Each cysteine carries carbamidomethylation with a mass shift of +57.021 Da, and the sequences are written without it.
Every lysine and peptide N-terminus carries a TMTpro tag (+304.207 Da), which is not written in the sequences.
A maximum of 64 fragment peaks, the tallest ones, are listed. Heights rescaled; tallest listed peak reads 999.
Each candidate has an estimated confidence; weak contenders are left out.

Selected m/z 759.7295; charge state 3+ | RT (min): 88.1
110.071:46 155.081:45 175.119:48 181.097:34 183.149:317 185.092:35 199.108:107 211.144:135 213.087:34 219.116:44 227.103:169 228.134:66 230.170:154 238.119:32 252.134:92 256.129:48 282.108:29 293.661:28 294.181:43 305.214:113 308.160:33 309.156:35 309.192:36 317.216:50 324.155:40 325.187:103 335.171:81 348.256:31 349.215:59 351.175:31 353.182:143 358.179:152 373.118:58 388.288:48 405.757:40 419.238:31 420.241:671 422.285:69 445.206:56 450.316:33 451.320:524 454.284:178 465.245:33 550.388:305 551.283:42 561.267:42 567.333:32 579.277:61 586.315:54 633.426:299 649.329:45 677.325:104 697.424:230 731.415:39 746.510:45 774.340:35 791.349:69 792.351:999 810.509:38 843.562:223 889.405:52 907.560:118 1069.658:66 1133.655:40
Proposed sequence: DPCDPPGTPEPIM[Oxidation]VK, probability 99%
Calculated mass: 2276.1678 Da | Precursor error: -0.5 ppm | Taxon: Homo sapiens | Neutral mass: 2276.167 Da
Identified fragments:
110.071 46 unknown
155.081 45 internal PG
175.119 48 unknown
181.097 34 internal TP-H2O
183.149 317 internal PI-CO
185.092 35 internal DP-CO
199.108 107 internal TP
211.144 135 internal PI
213.087 34 internal DP
219.116 44 unknown
227.103 169 internal PE
228.134 66 unknown
230.170 154 unknown
238.119 32 internal PGT-H2O
252.134 92 internal PPG
256.129 48 internal PGT
282.108 29 unknown
293.661 28 unknown
294.181 43 unknown
305.214 113 tag ion
308.160 33 unknown
309.156 35 unknown
309.192 36 unknown
317.216 50 y3-CH4SO 2+
324.155 40 internal PEP
325.187 103 unknown
335.171 81 unknown
348.256 31 unknown
349.215 59 y3 2+
351.175 31 unknown
353.182 143 internal PPGT
358.179 152 internal PIM[Oxidation]
373.118 58 internal PCD
388.288 48 unknown
405.757 40 y4 2+
419.238 31 unknown
420.241 671 b1
422.285 69 y5-CH4SO 2+
445.206 56 unknown
450.316 33 unknown
451.320 524 y1
454.284 178 y5 2+
465.245 33 unknown
550.388 305 y2
551.283 42 unknown
561.267 42 unknown
567.333 32 y7 2+
579.277 61 internal PPGTPE
586.315 54 unknown
633.426 299 y3-CH4SO
649.329 45 a3
677.325 104 b3
697.424 230 y3
731.415 39 unknown
746.510 45 y4-CH4SO
774.340 35 b4-H2O
791.349 69 unknown
792.351 999 b4
810.509 38 y4
843.562 223 y5-CH4SO
889.405 52 b5
907.560 118 y5
1069.658 66 y7-CH4SO
1133.655 40 y7

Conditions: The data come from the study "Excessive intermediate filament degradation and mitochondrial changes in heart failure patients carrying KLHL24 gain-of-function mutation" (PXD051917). The sample comes from Homo sapiens. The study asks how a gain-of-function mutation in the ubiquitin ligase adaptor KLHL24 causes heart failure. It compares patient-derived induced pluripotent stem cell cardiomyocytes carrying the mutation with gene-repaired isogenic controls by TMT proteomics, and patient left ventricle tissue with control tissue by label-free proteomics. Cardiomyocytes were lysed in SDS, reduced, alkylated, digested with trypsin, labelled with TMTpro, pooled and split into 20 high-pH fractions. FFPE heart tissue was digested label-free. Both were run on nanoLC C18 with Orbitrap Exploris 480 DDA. Digestion was done with trypsin. Setup: Orbitrap Exploris 480, HCD.